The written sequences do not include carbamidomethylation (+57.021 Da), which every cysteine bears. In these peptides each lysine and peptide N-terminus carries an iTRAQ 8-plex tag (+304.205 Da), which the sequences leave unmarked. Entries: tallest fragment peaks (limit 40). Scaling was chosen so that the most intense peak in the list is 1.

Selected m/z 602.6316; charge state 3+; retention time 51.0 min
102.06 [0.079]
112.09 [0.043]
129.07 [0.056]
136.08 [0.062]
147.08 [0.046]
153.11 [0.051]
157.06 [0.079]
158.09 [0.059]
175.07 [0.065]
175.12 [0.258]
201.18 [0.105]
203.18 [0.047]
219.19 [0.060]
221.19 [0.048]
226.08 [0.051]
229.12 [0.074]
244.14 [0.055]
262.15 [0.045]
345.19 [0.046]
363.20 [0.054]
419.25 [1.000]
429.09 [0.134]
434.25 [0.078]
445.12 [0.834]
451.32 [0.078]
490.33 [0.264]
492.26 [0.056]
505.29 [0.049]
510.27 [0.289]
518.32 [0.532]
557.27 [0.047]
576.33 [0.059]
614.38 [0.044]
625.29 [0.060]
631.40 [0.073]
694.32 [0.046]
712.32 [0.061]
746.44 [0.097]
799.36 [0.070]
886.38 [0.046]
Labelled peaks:
112.09	imm. R-NH3
147.08	SS-CO internal
157.06	SS-H2O internal
158.09	y1-NH3
175.07	SS internal
175.12	y1
229.12	LD internal
244.14	y2-H2O
262.15	y2
345.19	y3-H2O
363.20	y3
419.25	b1
490.33	a2
492.26	y4-H2O
510.27	y4
518.32	b2
614.38	b3-NH3
625.29	y5
631.40	b3
694.32	y13^2+
712.32	y6
746.44	b4
799.36	y7
886.38	y8
Potential peptides: {"NVLDSSSSSDFTSR": "99%"}
Chemical formula: C67[13C]7H120N21[15N]O30; Error: -0.9 ppm; Matched intensity: 65%; Bonds covered: 12 of 13; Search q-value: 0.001; Protein match: Calmodulin-regulated spectrin-associated protein 2 (Camsap2, D4AEC2); Precursor neutral mass: 1804.873 Da

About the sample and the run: Sample origin: Rattus rattus. The sample: material: INS-1E insulinoma cells; strain: INS-1E. Cleavage enzyme: trypsin. Peptides were fragmented with HCD and the spectra were recorded on LTQ Orbitrap Velos.